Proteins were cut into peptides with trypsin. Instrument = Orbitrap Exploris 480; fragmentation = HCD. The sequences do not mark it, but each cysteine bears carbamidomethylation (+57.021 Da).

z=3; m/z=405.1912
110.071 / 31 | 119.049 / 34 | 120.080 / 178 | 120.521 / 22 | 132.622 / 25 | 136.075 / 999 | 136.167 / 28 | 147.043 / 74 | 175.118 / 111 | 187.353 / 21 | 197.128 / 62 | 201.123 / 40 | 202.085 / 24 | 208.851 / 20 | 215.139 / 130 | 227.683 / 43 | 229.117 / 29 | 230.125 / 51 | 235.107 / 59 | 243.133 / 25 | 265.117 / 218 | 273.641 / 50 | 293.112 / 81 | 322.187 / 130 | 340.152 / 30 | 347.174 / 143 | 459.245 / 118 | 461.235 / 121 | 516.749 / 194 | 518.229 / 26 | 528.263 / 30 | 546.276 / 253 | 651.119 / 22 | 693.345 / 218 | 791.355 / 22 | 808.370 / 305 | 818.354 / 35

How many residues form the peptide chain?
9 amino acid residues.

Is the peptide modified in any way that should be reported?
Negative.

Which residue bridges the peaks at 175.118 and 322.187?
The separation is 147.069, consistent with phenylalanine (F) at residue mass 147.068.

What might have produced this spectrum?
1. YELDFSHFR: 99%

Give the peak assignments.
110.071 immonium H, 120.080 immonium F, 136.075 immonium Y, 175.118 y1, 201.123 internal LD-CO, 215.139 internal EL-CO, 229.117 internal LD, 230.125 y3 2+, 235.107 internal FS, 243.133 internal EL, 265.117 a2, 273.641 y4 2+, 293.112 b2, 322.187 y2, 347.174 y5 2+, 459.245 y3, 461.235 y7 2+, 516.749 y8-H2O 2+, 528.263 y4-H2O, 546.276 y4, 693.345 y5, 808.370 y6

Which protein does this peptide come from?
Toll-like receptor 2 (TLR2, O60603), residues 715 to 723.

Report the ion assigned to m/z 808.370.
m/z 808.370 is assigned as y6, that is, the last 6 residues (DFSHFR), charge 1+.

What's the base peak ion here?
The annotation at m/z 136.075 is immonium Y, which stands for the immonium ion of tyrosine.

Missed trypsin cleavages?
None were missed.